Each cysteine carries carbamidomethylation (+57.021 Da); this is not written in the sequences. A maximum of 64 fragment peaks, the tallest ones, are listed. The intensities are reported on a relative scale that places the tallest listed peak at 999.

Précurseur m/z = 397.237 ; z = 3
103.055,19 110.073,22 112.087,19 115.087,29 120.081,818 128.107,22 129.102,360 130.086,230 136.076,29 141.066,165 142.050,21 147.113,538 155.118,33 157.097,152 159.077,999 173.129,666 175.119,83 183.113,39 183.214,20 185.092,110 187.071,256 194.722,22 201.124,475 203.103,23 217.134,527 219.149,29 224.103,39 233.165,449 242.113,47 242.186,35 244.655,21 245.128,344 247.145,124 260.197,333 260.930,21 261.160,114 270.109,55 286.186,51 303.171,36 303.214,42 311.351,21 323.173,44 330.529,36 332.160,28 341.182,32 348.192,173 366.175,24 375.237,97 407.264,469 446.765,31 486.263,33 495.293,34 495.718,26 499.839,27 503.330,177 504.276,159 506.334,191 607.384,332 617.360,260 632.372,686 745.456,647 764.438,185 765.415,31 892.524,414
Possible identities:
#1 ISPFIESLRK (99%)
PTMs: none
Share of listed intensity explained: 60%
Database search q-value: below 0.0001
Precursor neutral mass: 1188.689 Da
Order taken from the database: I1-S2, S7-L8
Annotation:
y1 147.113
y2 303.214
y4 503.330
y5 632.372
y6 745.456
y7 892.524
y7(2+) 446.765
y8(2+) 495.293
y8(3+) 330.529
b2 201.124
y1-H2O 129.102
y1-NH3 130.086
y2-NH3 286.186
b2-H2O 183.113
a2 173.129
int(SP-CO) 157.097
int(SP) 185.092
int(PF-CO) 217.134
int(FI-CO) 233.165
int(PF) 245.128
int(FI) 261.160
int(SPF) 332.160
immonium R-NH3 112.087
immonium F 120.081

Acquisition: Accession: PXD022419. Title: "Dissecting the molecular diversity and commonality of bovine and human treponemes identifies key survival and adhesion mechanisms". The sample: material: cell pellet. The proteins underwent trypsin digestion. Note that the instrument was Q Exactive.